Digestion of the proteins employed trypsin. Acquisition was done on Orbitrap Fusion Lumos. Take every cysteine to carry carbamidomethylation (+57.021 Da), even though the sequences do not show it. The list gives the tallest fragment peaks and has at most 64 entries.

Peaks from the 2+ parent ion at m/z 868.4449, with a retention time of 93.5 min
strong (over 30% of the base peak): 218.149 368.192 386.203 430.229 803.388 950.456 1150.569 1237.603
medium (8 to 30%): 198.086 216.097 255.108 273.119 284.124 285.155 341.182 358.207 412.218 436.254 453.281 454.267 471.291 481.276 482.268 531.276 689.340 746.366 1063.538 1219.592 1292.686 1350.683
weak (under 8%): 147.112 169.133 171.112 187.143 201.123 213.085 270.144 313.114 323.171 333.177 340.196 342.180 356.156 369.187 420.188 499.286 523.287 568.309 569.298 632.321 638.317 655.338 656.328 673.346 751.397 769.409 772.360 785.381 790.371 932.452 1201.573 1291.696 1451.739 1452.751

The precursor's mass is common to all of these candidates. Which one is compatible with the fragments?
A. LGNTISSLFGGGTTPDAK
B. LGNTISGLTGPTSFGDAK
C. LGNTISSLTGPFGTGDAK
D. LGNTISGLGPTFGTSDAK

A. Series b and y, matched ions: 20 for A, 11 for B, 14 for C and 11 for D.

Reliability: near certain, 99%
Annotation:
  147.112 y1
  218.149 y2
  333.177 y3
  430.229 y4
  531.276 y5
  632.321 y6
  689.340 y7
  746.366 y8
  803.388 y9
  950.456 y10
  1063.538 y11
  1150.569 y12
  1237.603 y13
  1350.683 y14
  1451.739 y15
  171.112 b2
  285.155 b3
  386.203 b4
  499.286 b5
  673.346 b7
  201.123 y2-NH3
  412.218 y4-H2O
  785.381 y9-H2O
  932.452 y10-H2O
  1219.592 y13-H2O
  368.192 b4-H2O
  481.276 b5-H2O
  568.309 b6-H2O
  655.338 b7-H2O
  656.328 b7-NH3
  769.409 b8-NH3
  358.207 a4
  471.291 a5
  198.086 internal-NT-H2O
  213.085 internal-PD
  216.097 internal-NT
  255.108 internal-GNT-H2O
  273.119 internal-GNT
  284.124 internal-PDA
  1452.751 y15 iso1